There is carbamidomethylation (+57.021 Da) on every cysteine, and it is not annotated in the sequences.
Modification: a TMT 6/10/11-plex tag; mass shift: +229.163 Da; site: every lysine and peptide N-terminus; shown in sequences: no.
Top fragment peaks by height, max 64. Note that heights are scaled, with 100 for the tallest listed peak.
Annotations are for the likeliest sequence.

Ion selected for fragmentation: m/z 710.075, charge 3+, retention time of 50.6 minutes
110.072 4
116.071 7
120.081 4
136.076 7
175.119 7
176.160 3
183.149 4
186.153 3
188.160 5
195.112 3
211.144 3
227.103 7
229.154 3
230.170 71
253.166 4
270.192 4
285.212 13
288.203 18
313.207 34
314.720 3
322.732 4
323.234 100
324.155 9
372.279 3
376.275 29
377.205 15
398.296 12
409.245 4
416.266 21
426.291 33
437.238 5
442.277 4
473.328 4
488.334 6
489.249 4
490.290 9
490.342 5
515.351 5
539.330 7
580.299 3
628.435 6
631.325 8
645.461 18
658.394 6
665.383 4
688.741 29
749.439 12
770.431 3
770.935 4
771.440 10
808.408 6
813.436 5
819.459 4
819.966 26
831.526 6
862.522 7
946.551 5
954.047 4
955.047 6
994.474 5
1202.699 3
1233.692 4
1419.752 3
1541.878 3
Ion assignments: 376.275 y1 +K, 645.461 y3 +LR, 323.234 y3++, 831.526 y5 +AD, 416.266 y5++, 946.551 y6 +D, 1202.699 y8 +E(me)L, 658.394 y9++ +I, 1541.878 y11 +PE, 771.440 y11++, 819.966 y12++ +P, 377.205 b1 +M(ox), 490.290 b2 +L, 813.436 b5 +PPE, 515.351 y2-NH3, 628.435 y3-NH3, 314.720 y3-NH3++, 426.291 b2-CH4SO, 749.439 b5-CH4SO, 862.522 b6-CH4SO, 1233.692 b9-CH4SO, 1419.752 b11-CH4SO, 688.741 parent-CH4SO+++, 324.155 int PPE, 437.238 int LPPE, 580.299 int PPEIE(me), 230.170 intact tag
Peptide: M(ox)LPPEIE(me)LDADLRK
Posterior probability: 0.85
PTMs: oxidation on M1 and methylation on E7
Molecular formula: C89[13C]8H164N20[15N]2O28S
Calculated monoisotopic mass: 2127.2015 Da
Backbone bonds with an ion: 9 of 13
Source protein: Titin (Ttn, A2ASS6)
Protein positions: 23644-23657
Species: Mus musculus
Measured neutral mass: 2127.203 Da

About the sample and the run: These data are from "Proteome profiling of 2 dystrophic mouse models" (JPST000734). The sample was taken from Mus musculus. Sample conditions: strain: C57BL/6 background; material: tibialis anterior muscle; health: mixed: healthy and Duchenne muscular dystrophy models; multiplexed genotypes: wild type, mdx, mdx52 (3 mice each); fraction: IEF fraction 52. Digestion: trypsin. Fragmentation: HCD; instrument: Q Exactive.